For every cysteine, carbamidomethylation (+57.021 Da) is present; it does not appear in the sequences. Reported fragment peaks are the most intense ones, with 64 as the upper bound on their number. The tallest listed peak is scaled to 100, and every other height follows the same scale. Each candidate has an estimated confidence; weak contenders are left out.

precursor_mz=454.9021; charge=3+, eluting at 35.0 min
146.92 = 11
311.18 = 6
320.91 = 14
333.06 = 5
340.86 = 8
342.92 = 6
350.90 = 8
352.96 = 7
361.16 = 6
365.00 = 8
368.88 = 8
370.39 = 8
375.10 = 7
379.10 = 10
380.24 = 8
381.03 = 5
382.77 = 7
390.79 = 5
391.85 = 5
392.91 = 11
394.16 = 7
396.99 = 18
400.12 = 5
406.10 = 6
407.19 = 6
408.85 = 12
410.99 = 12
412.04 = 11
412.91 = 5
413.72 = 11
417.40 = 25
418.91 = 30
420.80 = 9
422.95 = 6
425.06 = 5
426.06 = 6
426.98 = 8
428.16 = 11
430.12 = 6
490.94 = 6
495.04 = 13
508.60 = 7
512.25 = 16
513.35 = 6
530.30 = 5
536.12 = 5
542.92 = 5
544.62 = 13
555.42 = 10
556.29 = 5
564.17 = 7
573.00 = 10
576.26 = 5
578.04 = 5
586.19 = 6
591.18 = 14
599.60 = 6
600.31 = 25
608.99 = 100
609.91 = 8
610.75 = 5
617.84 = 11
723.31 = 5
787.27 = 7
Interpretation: AFRHQFKTAEQ
Probability: 99%
Other contenders: none found
PTMs: none
Molecular formula: C61H91N19O17
Intensity explained: 35%
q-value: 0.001
Protein's organism: Schizosaccharomyces pombe
Measured neutral mass: 1361.684 Da
Order taken from the database: A1-F2, K7-A9
Matched peaks:
146.92,y1
576.26,y5
723.31,y6
495.04,y8^2
573.00,y9^2
375.10,b3
512.25,b4
320.91,b5^2
787.27,b6
544.62,b9^2
608.99,b10^2
417.40,y7-18^2
513.35,b4 iso1

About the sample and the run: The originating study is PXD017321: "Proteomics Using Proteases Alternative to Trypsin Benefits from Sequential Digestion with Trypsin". The sample under study is from Schizosaccharomyces pombe OY26. Sample details: strain: oy26; material: whole cell lysate; extract: in-gel digest with AspN. Enzyme: Asp-N. Fragmentation: CID; instrument: LTQ Orbitrap Elite. Fragment m/z values are accurate only to about 0.5.